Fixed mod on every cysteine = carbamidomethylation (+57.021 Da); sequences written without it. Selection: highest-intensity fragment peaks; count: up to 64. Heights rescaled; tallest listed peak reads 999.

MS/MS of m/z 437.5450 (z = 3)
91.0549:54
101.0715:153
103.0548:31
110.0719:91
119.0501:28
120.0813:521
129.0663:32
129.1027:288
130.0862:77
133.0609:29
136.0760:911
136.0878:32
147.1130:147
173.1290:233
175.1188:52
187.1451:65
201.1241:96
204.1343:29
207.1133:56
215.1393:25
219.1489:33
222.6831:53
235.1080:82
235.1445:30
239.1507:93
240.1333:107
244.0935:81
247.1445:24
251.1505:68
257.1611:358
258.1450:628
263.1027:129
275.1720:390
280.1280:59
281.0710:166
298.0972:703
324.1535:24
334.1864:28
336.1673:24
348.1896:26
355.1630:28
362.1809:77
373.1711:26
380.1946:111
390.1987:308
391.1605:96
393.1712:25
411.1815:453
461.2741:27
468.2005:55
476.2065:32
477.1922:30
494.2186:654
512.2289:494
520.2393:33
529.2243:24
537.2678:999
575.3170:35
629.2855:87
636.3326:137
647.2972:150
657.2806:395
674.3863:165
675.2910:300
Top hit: CHLTYVFDQK (confident, 99%)
Calculated monoisotopic mass: 1309.6125 Da; Mass error: +0.5 ppm; Explained intensity: 82%; From protein: Ubiquitin-like domain-containing protein (BJF96_g6981, A0A2J8F0S8); Protein positions: 144-153; Neutral mass: 1309.613 Da
Annotation:
m/z 537.2678: y4
m/z 136.0760: imm. Y
m/z 298.0972: b2
m/z 494.2186: b4-H2O
m/z 258.1450: y2-NH3
m/z 120.0813: imm. F
m/z 512.2289: b4
m/z 411.1815: b3
m/z 657.2806: b5-H2O
m/z 275.1720: y2
m/z 257.1611: y2-H2O
m/z 390.1987: y3
m/z 675.2910: b5
m/z 129.1027: y1-H2O
m/z 101.0715: imm. Q
m/z 647.2972: a5
m/z 147.1130: y1
m/z 636.3326: y5
m/z 263.1027: int. FD
m/z 391.1605: int. FDQ
m/z 110.0719: imm. H
m/z 235.1080: int. FD-CO
m/z 244.0935: int. DQ
m/z 130.0862: y1-NH3
m/z 251.1505: int. HL
m/z 187.1451: int. LT-CO
m/z 219.1489: int. VF-CO
m/z 520.2393: y4-NH3
m/z 373.1711: y3-NH3
m/z 393.1712: b3-H2O
m/z 215.1393: int. LT
m/z 247.1445: int. VF

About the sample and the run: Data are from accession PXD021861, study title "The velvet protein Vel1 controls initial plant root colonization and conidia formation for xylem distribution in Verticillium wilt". The sample originates from Verticillium dahliae JR2. Conditions of this sample: strain: JR2; material: mycelium; medium: potato dextrose medium; time: 72 h growth; extract: GFP-Trap affinity pull-down. Digestion: trypsin. Acquired on Q Exactive HF. Processing: isotope clusters collapsed and converted to charge 1; other peaks left as measured.